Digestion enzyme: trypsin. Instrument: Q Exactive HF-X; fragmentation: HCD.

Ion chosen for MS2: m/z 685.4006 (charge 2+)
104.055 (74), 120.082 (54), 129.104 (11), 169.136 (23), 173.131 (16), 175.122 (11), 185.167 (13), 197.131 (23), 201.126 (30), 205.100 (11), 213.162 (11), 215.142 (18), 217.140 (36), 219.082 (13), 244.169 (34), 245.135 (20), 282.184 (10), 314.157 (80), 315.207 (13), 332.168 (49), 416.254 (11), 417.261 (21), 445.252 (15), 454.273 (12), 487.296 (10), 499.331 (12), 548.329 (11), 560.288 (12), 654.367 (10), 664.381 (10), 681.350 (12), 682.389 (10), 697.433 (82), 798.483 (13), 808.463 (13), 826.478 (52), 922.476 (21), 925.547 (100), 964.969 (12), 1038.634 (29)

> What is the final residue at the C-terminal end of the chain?
Lysine (K).

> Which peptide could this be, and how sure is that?
LSMIVEPIATAPK, secure

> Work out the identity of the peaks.
y2 (244.169), y3 (315.207), y4 (416.254), y5 (487.296), y7 (697.433), y8 (826.478), y9 (925.547), y10 (1038.634), b2 (201.126), b3 (332.168), b4 (445.252), y1-H2O (129.104), y8-H2O (808.463), y9-H2O++ (454.273), b3-H2O (314.157), a2 (173.131), a4 (417.261), internal IV-CO (185.167), internal IV (213.162), internal MI-CO (217.140), internal SM (219.082), internal MI (245.135), internal PIA (282.184), Imm-M (104.055)

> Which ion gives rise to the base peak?
The signal at m/z 925.547 is annotated y9: the last 9 residues (VEPIATAPK), charge 1+.

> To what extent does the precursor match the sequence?
The m/z calculates to 685.3916, so the error is +13.1 ppm.